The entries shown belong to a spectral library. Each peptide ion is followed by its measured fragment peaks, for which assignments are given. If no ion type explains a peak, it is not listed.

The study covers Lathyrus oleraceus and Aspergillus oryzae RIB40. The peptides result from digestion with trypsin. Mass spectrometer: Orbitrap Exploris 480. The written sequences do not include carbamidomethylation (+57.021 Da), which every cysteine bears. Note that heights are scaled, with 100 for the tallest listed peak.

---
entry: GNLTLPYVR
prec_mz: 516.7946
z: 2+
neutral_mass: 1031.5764
moz: [136.076,172.072,175.117,285.157,369.178,534.304,647.392,748.441]
ab: [11.4,60.0,14.5,13.7,11.7,100.0,40.3,68.8]
ion: ["imm Y","b_2+","y_1+","b_3+","b_4-NH3+","y_4+","y_5+","y_6+"]
Confidence: near certain, 99%

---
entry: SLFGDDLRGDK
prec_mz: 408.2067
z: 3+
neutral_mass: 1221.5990
moz: [120.081,129.103,130.087,147.113,173.129,177.103,201.123,205.097,294.676,320.124,352.189,438.215,442.243,511.747,588.349,703.380,818.409,875.426]
ab: [100.0,5.5,8.2,8.4,100.0,9.6,14.6,4.1,11.0,3.1,3.3,18.0,3.7,22.7,11.5,8.3,8.3,26.0]
ion: ["imm F","y_1-H2O+","y_1-NH3+","y_1+","a_2+","internal-FG-CO","b_2+","internal-FG","y_5++","internal-FGD","y_6++","y_8++","internal-DLRG","y_9++","y_5+","y_6+","y_7+","y_8+"]
Confidence: near certain, 99%

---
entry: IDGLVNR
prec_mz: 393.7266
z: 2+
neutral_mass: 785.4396
moz: [143.119,158.093,171.113,175.119,201.123,214.119,229.118,258.146,272.136,286.139,289.160,371.200,385.213,388.230,501.315,541.313,558.336,655.354,673.364]
ab: [1.8,1.3,1.3,9.9,18.5,1.2,14.3,1.1,6.6,12.4,5.8,3.1,1.4,22.2,5.1,2.6,82.5,10.9,100.0]
ion: ["internal-GL-CO","y_1-NH3+","internal-GL","y_1+","a_2+","internal-VN","b_2+","a_3+","y_2-NH3+","b_3+","y_2+","y_3-NH3+","p-NH3++","y_3+","y_4+","y_5-NH3+","y_5+","y_6-H2O+","y_6+"]
Confidence: near certain, 99%

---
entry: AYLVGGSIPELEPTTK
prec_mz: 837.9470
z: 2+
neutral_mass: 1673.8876
moz: [136.077,207.113,235.108,348.191,428.249,446.261,469.233,575.307,630.328,688.390,914.482,1027.561,1171.629,1228.638,1229.662,1327.718,1328.729]
ab: [10.0,37.5,84.7,71.4,5.9,56.2,11.4,9.1,8.8,7.6,100.0,7.7,17.5,59.3,45.6,15.8,16.5]
ion: ["imm Y","a_2+","b_2+","b_3+","y_4-H2O+","y_4+","internal-PELE","y_5+","b_7-H2O+","y_6+","y_8+","y_9+","y_11+","y_12+","b_12+","y_13+","y_13+ isotope"]
Confidence: near certain, 99%